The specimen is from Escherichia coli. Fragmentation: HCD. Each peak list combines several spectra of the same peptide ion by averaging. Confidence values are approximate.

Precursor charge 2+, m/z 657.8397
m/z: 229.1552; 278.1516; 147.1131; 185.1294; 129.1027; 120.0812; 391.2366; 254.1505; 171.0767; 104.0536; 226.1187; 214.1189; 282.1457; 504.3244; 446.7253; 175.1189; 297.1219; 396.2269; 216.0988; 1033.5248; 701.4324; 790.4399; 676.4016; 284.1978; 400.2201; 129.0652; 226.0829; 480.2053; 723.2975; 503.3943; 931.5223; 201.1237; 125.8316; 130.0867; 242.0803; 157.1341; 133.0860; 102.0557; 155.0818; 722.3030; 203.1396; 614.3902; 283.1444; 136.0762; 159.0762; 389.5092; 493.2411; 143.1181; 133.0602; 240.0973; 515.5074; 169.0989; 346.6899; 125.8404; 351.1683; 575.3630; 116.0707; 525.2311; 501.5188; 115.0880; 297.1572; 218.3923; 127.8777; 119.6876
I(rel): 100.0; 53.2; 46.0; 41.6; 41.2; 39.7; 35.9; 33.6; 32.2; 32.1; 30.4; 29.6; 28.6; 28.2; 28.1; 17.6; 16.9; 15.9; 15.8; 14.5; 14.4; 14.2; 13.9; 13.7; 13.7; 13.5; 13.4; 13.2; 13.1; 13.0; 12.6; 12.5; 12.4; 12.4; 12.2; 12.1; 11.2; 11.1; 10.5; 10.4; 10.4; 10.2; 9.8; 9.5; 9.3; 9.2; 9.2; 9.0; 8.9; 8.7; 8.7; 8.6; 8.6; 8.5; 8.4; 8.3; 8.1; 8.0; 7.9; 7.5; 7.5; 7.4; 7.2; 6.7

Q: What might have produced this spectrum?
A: Q[Gln->pyro-Glu]AVNENTALLMK, 99%

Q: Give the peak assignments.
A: y1 (147.1131), y2 (278.1516), y3 (391.2366), y4 (504.3244), y5 (575.3630), y6 (676.4016), y7 (790.4399), y9 (1033.5248), b3 (282.1457), b5 (525.2311), y1-H2O (129.1027), y1-NH3 (130.0867), b7-H2O (722.3030), b7-NH3 (723.2975), a2 (155.0818), a3 (254.1505), internal NTAL (400.2201), imm. E (102.0557), imm. M (104.0536), b3+i (283.1444)

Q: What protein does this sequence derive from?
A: L-seryl-tRNA(Sec) selenium transferase (selA, P0A821), residues 213 to 224.

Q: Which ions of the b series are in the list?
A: b3 and b5.